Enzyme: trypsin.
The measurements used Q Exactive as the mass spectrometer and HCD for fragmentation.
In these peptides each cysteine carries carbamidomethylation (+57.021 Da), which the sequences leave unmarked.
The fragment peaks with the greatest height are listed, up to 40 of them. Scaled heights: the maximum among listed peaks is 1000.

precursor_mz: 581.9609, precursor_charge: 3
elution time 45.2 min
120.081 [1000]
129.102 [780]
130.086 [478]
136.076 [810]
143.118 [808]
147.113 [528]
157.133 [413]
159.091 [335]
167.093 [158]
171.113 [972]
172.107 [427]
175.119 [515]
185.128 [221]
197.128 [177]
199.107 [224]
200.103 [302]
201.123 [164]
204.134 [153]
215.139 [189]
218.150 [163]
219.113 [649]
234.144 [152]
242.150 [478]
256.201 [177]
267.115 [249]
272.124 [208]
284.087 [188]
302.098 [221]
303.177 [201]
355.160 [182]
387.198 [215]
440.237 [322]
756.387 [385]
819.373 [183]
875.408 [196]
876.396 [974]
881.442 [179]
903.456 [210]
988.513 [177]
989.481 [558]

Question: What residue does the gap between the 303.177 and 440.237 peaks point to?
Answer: The spacing of 137.060 matches histidine (H), whose residue mass is 137.059.

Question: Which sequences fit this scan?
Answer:
1. VAALEGDVLGSYQ[Deamidated]HGAR, probable, 95%

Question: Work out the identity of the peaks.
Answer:
imm(Y)	136.076
a2	143.118
b2	171.113
y1	175.119
b3	242.150
int(GDV)	272.124
int(EGD-18)	284.087
int(EGD)	302.098
y3	303.177
y4	440.237
y7	819.373
y8	876.396
y9	989.481

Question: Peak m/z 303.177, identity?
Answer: m/z 303.177 = y3; the last 3 residues (GAR), charge 1+.